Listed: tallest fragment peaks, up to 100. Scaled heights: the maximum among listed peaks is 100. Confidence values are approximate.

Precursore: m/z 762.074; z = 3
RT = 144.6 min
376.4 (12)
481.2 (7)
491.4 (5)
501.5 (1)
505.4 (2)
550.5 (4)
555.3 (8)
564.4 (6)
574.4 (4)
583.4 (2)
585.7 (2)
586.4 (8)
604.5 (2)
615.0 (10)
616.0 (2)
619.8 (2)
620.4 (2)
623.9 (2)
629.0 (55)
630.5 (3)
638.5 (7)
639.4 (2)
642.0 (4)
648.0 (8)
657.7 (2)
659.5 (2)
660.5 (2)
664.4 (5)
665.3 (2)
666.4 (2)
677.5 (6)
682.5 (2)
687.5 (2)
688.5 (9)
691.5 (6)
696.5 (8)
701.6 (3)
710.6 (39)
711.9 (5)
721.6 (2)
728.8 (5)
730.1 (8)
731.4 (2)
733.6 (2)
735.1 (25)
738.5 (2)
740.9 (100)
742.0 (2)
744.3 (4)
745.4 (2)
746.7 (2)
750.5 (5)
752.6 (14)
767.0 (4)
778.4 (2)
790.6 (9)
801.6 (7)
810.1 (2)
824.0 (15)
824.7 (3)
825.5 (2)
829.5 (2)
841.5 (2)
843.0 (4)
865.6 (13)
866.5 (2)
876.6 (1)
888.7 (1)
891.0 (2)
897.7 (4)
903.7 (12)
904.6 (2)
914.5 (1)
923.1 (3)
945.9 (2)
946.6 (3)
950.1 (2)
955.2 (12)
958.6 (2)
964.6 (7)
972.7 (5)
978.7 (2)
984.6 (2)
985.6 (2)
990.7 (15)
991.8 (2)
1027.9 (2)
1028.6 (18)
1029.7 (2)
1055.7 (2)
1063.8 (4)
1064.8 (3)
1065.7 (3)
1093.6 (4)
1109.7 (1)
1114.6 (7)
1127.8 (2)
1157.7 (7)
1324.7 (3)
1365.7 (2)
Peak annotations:
376.4  y1 +K[+229.1629]
491.4  y2 +D
638.5  y3 +M[+15.9949]
752.6  y4 +N
865.6  y5 +L
1028.6  y6 +Y
1157.7  y7 +E
648.0  y8++ +H
691.5  y9++ +S
677.5  b4
790.6  b5 +L
903.7  b6 +L
990.7  b7 +S
1127.8  b8 +H
564.4  b8++
629.0  b9++ +E
710.6  b10++ +Y
767.0  b11++ +L
824.0  b12++ +N
897.7  b13++ +M[+15.9949]
955.2  b14++ +D
972.7  b7-H2O
639.4  y3 M+1
866.5  y5 M+1
904.6  b6 M+1
991.8  b7 M+1
1029.7  y6 M+1
Likeliest peptide: [+229.1629]-VSNFLLSHEYLNM[+15.9949]DK[+229.1629]
Certainty: 99%
PTMs: a TMT 6/10/11-plex tag on the N-terminus, oxidation on M13 and a TMT 6/10/11-plex tag on K15
Formula: C97[13C]8H164N22[15N]2O30S
Protein match: Nucleolar pre-ribosomal-associated protein 1 (URB1, O60287)
Taxon: Homo sapiens
Neutral mass: 2283.200 Da
Order not fixed by the main ion series: V1-F4

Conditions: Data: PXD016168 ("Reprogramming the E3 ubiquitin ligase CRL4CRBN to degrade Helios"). The sample under study is from Homo sapiens. Conditions of this sample: run type: fraction series; strain: Jurkat; material: cells; health: T-cell acute lymphoblastic leukemia cell line; time: 4 hours; tmt channels: vehicle (DMSO) x3, ALV1 1 µM, ALV2 1 µM; fraction: 20. Digestion protease: trypsin. Spectra from Orbitrap Fusion Lumos, fragmentation method CID. Fragment m/z values are accurate only to about 0.5.